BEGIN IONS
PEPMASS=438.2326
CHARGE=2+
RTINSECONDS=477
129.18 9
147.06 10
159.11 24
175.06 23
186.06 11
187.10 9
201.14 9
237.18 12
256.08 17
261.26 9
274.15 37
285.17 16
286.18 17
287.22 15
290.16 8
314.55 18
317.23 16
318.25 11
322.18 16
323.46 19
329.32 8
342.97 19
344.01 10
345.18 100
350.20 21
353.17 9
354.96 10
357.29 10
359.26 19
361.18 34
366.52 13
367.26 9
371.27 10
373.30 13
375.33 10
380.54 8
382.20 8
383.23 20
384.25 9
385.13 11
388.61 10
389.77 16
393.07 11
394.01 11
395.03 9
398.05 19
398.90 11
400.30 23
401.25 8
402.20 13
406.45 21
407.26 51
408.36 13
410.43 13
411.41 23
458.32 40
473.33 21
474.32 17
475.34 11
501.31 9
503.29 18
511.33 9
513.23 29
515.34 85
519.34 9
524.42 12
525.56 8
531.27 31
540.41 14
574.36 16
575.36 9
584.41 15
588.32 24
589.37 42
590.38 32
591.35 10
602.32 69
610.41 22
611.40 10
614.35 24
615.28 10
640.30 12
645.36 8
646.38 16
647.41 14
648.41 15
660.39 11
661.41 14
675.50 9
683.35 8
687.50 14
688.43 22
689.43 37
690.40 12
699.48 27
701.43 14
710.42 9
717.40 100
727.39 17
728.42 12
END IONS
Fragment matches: 159.11 = b2 | 175.06 = y1 | 256.08 = b3-H2O | 274.15 = b3 or y2 | 345.18 = y3 | 361.18 = b4 | 458.32 = y4 | 513.23 = b6-H2O | 515.34 = y5 | 531.27 = b6 | 602.32 = y6 or b7 | 683.35 = b8-H2O | 701.43 = b8 | 717.40 = y7
Candidate peptides:
1. GTDSGLAVR - 99%
Modified residues: none | Theoretical neutral mass: 874.4508 Da

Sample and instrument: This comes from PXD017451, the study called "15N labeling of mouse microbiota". The study follows the in vivo turnover of gut microbiota proteins in mice by feeding a 15N-labelled diet and collecting stool over 10 time points. Heavy-labelled samples were mixed 1:1 with an unlabelled day 0 reference and analysed by metaproteomics with protein stable isotope probing. Recorded for this sample: organism: Mus musculus gut microbiota; material: stool; treatment: 15N-labelled diet; mixture: labelled sample plus unlabelled day 0 reference. Enzymatic digestion was performed using trypsin. Fragmentation by CID; spectra measured on LTQ Orbitrap Elite. Fragment m/z values are accurate only to about 0.5.